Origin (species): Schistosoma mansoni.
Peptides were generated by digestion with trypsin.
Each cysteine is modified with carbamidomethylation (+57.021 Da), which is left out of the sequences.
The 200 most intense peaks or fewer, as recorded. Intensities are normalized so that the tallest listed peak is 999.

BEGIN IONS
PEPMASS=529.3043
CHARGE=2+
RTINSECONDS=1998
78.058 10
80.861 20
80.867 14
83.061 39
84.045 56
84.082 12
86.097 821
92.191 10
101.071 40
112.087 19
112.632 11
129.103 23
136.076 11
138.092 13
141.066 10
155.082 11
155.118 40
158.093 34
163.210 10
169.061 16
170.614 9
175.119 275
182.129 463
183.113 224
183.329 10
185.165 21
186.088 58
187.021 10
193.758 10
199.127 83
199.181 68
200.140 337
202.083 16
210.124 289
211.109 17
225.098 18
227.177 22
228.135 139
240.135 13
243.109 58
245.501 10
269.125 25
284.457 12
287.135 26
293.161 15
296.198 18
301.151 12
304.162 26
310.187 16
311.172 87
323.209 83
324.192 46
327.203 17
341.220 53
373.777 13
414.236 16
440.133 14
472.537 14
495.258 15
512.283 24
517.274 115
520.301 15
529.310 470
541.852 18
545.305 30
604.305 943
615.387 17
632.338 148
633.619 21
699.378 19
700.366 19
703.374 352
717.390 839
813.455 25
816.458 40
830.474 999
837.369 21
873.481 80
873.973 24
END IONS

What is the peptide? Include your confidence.
QVIISNVER
Confidence: 99%

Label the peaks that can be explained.
84.05 imm E-18; 86.10 imm L/I; 101.07 a(1); 112.09 imm R-17; 158.09 y(1)-17; 175.12 y(1); 199.18 int(II-28); 200.14 a(2); 202.08 int(SN); 210.12 b(2)-18; 211.11 b(2)-17; 227.18 int(II); 228.14 b(2); 287.14 y(2)-17; 301.15 int(SNV); 304.16 y(2); 323.21 b(3)-18; 324.19 b(3)-17; 341.22 b(3); 414.24 int(ISNV); 517.27 y(4); 520.30 precursor-18^2+; 604.31 y(5); 699.38 y(6)-18; 700.37 y(6)-17; 717.39 y(6); 813.46 y(7)-17; 830.47 y(7)
Likely interfering peptide: ANGLASQLER, 2+, precursor 529.78. Ions: 186.09 b(2); 243.11 b(3); 545.31 y(4); 632.34 y(5); 703.37 y(6); 816.46 y(7); 873.48 y(8)